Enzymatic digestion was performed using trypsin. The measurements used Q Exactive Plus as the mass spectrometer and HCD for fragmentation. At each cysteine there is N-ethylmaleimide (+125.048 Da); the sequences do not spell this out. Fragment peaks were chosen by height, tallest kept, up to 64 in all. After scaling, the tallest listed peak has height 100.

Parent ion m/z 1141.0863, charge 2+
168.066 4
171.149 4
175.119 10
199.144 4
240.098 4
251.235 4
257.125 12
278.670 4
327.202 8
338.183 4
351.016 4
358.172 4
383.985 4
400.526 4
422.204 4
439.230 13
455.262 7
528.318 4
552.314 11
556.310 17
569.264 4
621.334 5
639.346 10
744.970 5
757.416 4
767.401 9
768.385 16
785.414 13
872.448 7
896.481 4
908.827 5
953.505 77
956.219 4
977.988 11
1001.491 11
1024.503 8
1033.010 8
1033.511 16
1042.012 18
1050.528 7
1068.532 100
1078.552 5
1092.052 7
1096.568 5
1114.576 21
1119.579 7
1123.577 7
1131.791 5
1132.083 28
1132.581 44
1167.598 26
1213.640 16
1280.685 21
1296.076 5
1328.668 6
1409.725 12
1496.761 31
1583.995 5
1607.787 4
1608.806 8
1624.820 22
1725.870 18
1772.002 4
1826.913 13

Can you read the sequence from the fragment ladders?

A neutral mass of 2280.158 Da follows from the precursor at m/z 1141.0863 with charge 2+.

y ladder from the C-terminus, baseline water + proton = 19.018:
y1 175.119: +156.101 = R
y2 338.183: +163.064 = Y
y3 439.230: +101.047 = T
y4 552.314: +113.084 = L/I
y6 768.385: +216.071 = a gap that fits D + T, or E + S (order open)
y7 896.481: +128.096 = K
y8 953.505: +57.024 = G
y9 1068.532: +115.027 = a mass that would fit D
y10 1167.598: +99.066 = V
y11 1280.685: +113.087 = L/I
y12 1409.725: +129.040 = E
y13 1496.761: +87.036 = S
y14 1624.820: +128.059 = Q
y15 1725.870: +101.050 = T
y16 1826.913: +101.043 = T
What is left from the last y ion to MH+: 454.25 = a gap, not read here

The b series is read from the N-terminus and starts from a proton (1.007):
b2 199.144: +198.137 = a mass that would fit V + V
b3 327.202: +128.058 = Q
b4 455.262: +128.060 = Q
b5 556.310: +101.048 = T
b7 785.414: +229.104 = a gap that fits Q + T (order open)
b8 872.448: +87.034 = S
b9 1001.491: +129.043 = E
b10 1114.576: +113.085 = L/I
b11 1213.640: +99.064 = V
b12 1328.668: +115.028 = a mass that would fit D

Together the steps give (198.137 Da)QQTTQSELV(115.028 Da)GK(216.071 Da)LTYR, with each open stretch written as its mass. L is written for L/I.

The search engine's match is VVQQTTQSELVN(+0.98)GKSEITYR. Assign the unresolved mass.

198.137 Da is VV, whose residues add up to 198.137.
115.028 Da is N(+0.98), whose residues add up to 115.027.
216.071 Da is SE, whose residues add up to 216.075.
Peptide mass: 2280.160 Da (calculated).

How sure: confident
Annotated peaks:
m/z 171.149: a_2
m/z 175.119: y_1
m/z 199.144: b_2
m/z 257.125: internal-QQ
m/z 327.202: b_3
m/z 338.183: y_2
m/z 358.172: internal-QQT
m/z 422.204: y_3-17
m/z 439.230: y_3
m/z 455.262: b_4
m/z 528.318: a_5
m/z 552.314: y_4
m/z 556.310: b_5
m/z 639.346: b_6-18
m/z 757.416: a_7
m/z 767.401: b_7-18
m/z 768.385: y_6
m/z 785.414: b_7
m/z 872.448: b_8
m/z 896.481: y_7
m/z 953.505: y_8
m/z 977.988: y_17(2+)
m/z 1001.491: b_9
m/z 1033.010: y_18-18(2+)
m/z 1033.511: y_18-17(2+)
m/z 1042.012: y_18(2+)
m/z 1050.528: y_9-18
m/z 1068.532: y_9
m/z 1096.568: b_10-18
m/z 1114.576: b_10
m/z 1132.083: prec-18(2+)
m/z 1132.581: prec-17(2+)
m/z 1167.598: y_10
m/z 1213.640: b_11
m/z 1280.685: y_11
m/z 1328.668: b_12
m/z 1409.725: y_12
m/z 1496.761: y_13
m/z 1607.787: y_14-17
m/z 1624.820: y_14
m/z 1725.870: y_15
m/z 1826.913: y_16